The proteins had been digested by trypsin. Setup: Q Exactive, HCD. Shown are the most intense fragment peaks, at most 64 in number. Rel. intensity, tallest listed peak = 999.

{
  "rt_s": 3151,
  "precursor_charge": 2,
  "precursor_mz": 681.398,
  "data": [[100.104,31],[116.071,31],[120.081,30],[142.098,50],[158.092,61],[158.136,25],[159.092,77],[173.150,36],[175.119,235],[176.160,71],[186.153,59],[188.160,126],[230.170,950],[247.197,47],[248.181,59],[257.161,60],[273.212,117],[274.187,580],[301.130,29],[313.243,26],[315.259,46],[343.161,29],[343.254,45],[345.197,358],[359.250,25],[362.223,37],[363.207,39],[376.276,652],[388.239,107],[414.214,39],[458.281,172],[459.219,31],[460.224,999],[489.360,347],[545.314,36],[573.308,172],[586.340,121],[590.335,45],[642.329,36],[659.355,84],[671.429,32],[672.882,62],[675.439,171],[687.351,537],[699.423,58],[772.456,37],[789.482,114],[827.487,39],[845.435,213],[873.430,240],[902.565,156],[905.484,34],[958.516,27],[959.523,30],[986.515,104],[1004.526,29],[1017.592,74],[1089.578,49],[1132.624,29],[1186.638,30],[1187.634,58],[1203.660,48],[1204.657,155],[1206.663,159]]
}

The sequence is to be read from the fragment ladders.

With m/z 681.398 and charge 2+, the precursor has a neutral mass of 1360.781 Da.

y series from the C-terminal end, starting value H2O + H+ (19.018):
y1 376.276: +357.258 = K(+229.16)
y2 489.360: +113.084 = L/I
y3 675.439: +186.079 = W
y4 789.482: +114.043 = N
y5 902.565: +113.083 = L/I
y6 1017.592: +115.027 = D
Remainder from the last y ion to MH+: 344.20 = D with the terminal +229.16

Take a proton (1.007) as the start and read the b series from the N-terminus:
b1 345.197: +344.190 = D with the terminal +229.16
b2 460.224: +115.027 = D
b3 573.308: +113.084 = L/I
b4 687.351: +114.043 = N
b5 873.430: +186.079 = W
b6 986.515: +113.085 = L/I
Whole peptide (MH+, less water) minus the last b ion: 357.26 = K(+229.16)

Matched peptide: [TMT6plex]-DDLNWLK[TMT6plex]. Calculated mass: 1360.776 Da. The masses do not tell L from I, so that choice is not read from the ladders.

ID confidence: 0.99
Annotated peaks: immonium W at 159.092; tag ion at 230.170; int NW at 301.130; int DLN at 343.161; b1 at 345.197; y1-NH3 at 359.250; y1 at 376.276; int LNW at 414.214; b2 at 460.224; y2 at 489.360; a3 at 545.314; b3 at 573.308; a4 at 659.355; precursor-NH3^2+ at 672.882; y3 at 675.439; b4 at 687.351; y4-NH3 at 772.456; y4 at 789.482; a5 at 845.435; b5 at 873.430; y5 at 902.565; a6 at 958.516; a6 M+1 at 959.523; b6 at 986.515; y6 at 1017.592